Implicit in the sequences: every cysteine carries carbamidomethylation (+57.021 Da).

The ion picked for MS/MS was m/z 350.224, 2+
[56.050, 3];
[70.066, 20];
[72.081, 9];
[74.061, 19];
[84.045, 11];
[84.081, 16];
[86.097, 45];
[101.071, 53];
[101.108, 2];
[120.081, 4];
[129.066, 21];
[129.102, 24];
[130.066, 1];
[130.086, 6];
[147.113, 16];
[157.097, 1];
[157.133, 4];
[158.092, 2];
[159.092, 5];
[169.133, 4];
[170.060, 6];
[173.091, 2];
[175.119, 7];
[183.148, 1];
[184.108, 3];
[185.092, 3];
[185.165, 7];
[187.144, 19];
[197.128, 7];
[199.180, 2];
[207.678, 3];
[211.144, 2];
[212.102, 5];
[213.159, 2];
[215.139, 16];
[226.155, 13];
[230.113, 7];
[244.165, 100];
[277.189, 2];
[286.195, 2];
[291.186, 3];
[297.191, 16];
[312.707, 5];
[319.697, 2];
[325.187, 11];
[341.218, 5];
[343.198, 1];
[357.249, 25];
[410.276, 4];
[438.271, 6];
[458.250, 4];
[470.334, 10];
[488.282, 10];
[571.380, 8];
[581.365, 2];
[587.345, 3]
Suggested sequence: GATLIPK [very strong, 99%]
Bond coverage: 5 of 6
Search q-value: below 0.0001
Taxon: Amycolatopsis mediterranei
Measured neutral mass: 698.433 Da
Order not shown by the fragments: G1-A2
Annotation:
[56.050, 3] (?);
[70.066, 20] (immonium P);
[72.081, 9] (?);
[74.061, 19] (immonium T);
[84.045, 11] (?);
[84.081, 16] (immonium K-17);
[86.097, 45] (immonium L/I);
[101.071, 53] (a2);
[101.108, 2] (immonium K);
[120.081, 4] (?);
[129.066, 21] (b2);
[129.102, 24] (y1-18);
[130.066, 1] (?);
[130.086, 6] (y1-17);
[147.113, 16] (y1);
[157.097, 1] (?);
[157.133, 4] (?);
[158.092, 2] (?);
[159.092, 5] (?);
[169.133, 4] (?);
[170.060, 6] (?);
[173.091, 2] (internal AT);
[175.119, 7] (?);
[183.148, 1] (internal IP-28);
[184.108, 3] (?);
[185.092, 3] (?);
[185.165, 7] (?);
[187.144, 19] (internal TL-28);
[197.128, 7] (internal TL-18);
[199.180, 2] (?);
[207.678, 3] (?);
[211.144, 2] (internal IP);
[212.102, 5] (b3-18);
[213.159, 2] (?);
[215.139, 16] (internal TL);
[226.155, 13] (y2-18);
[230.113, 7] (b3);
[244.165, 100] (y2);
[277.189, 2] (y5-18^2);
[286.195, 2] (y5^2);
[291.186, 3] (?);
[297.191, 16] (?);
[312.707, 5] (y6-18^2);
[319.697, 2] (?);
[325.187, 11] (b4-18);
[341.218, 5] (precursor-18^2);
[343.198, 1] (b4);
[357.249, 25] (y3);
[410.276, 4] (?);
[438.271, 6] (b5-18);
[458.250, 4] (?);
[470.334, 10] (y4);
[488.282, 10] (?);
[571.380, 8] (y5);
[581.365, 2] (?);
[587.345, 3] (?)

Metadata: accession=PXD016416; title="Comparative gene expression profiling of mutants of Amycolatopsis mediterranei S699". Species of origin: Amycolatopsis mediterranei S699. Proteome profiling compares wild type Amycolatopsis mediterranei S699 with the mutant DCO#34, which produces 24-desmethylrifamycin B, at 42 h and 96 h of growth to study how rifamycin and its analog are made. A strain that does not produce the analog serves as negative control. The proteins had been digested by trypsin. Mass spectrometer used: Q Exactive.